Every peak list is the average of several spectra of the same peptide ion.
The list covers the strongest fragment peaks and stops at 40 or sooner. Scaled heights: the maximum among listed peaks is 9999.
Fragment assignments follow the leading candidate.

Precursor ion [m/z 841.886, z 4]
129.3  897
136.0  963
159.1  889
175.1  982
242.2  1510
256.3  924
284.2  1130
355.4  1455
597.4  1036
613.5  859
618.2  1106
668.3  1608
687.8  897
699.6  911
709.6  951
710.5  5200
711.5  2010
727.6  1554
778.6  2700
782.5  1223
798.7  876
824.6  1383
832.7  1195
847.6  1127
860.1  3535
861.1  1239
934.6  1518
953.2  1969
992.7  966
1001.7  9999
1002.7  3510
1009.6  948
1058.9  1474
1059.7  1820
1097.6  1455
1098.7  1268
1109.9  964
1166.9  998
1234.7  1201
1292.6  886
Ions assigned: 136.0 [Imm-Y] | 159.1 [Imm-W] | 175.1 [y1] | 242.2 [b2] | 597.4 [b5-NH3] | 613.5 [y5] | 618.2 [y10 2+] | 668.3 [y16 3+] | 699.6 [y11 2+] | 710.5 [y6] | 711.5 [y6 13C] | 778.6 [y13 2+ or y19 3+] | 847.6 [y7] | 860.1 [y14 2+] | 934.6 [y8] | 953.2 [y15 2+] | 992.7 [y16-H2O 2+] | 1001.7 [y16 2+] | 1097.6 [y9] | 1098.7 [y9 13C] | 1109.9 [y18 2+] | 1234.7 [y10]
Peptide call: LQEENLSAM(ox)N(deam)TDPWYSAYHYSHPPLVER
Assignment confidence: likely, 70%
Other contenders: LQEEN(deam)LSAM(ox)NTDPWYSAYHYSHPPLVER (long shot, 25%)

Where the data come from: Material from Zea mays was analysed. Fragmentation by HCD. Fragment masses are of low resolution, good to about 0.5 m/z.